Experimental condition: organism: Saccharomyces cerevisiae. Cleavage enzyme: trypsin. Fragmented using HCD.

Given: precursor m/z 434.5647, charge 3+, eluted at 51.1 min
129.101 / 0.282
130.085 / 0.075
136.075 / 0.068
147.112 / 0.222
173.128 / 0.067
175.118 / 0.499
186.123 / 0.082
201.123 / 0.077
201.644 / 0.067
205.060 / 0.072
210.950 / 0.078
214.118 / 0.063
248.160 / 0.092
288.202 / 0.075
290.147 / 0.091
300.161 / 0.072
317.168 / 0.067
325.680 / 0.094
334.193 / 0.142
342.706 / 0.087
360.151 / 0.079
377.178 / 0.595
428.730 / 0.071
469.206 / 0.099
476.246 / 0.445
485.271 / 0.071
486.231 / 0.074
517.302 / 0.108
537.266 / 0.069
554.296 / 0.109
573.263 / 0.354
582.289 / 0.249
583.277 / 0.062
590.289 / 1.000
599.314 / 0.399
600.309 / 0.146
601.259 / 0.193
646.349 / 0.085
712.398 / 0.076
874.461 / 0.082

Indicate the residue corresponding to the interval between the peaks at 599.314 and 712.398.
They sit 113.084 apart, and that matches leucine or isoleucine (L/I) (residue mass 113.084).

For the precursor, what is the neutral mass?
1300.672 Da, found by subtracting 1.00728 from the m/z and multiplying the difference by 3.

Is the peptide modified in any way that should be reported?
No, none to report.

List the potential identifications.
LKENNINVSDR
Conf.: near certain
Not ruled out: none close

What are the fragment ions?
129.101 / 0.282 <?>
130.085 / 0.075 <?>
136.075 / 0.068 <?>
147.112 / 0.222 <?>
173.128 / 0.067 <?>
175.118 / 0.499 <y1>
186.123 / 0.082 <int. NV-CO>
201.123 / 0.077 <?>
201.644 / 0.067 <?>
205.060 / 0.072 <?>
210.950 / 0.078 <?>
214.118 / 0.063 <int. NV>
248.160 / 0.092 <?>
288.202 / 0.075 <?>
290.147 / 0.091 <y2>
300.161 / 0.072 <b5²⁺>
317.168 / 0.067 <?>
325.680 / 0.094 <?>
334.193 / 0.142 <?>
342.706 / 0.087 <?>
360.151 / 0.079 <y3-NH3>
377.178 / 0.595 <y3>
428.730 / 0.071 <?>
469.206 / 0.099 <?>
476.246 / 0.445 <y4>
485.271 / 0.071 <b4>
486.231 / 0.074 <int. KENN>
517.302 / 0.108 <?>
537.266 / 0.069 <?>
554.296 / 0.109 <?>
573.263 / 0.354 <y5-NH3>
582.289 / 0.249 <b5-NH3>
583.277 / 0.062 <?>
590.289 / 1.000 <y5>
599.314 / 0.399 <b5>
600.309 / 0.146 <?>
601.259 / 0.193 <?>
646.349 / 0.085 <?>
712.398 / 0.076 <b6>
874.461 / 0.082 <?>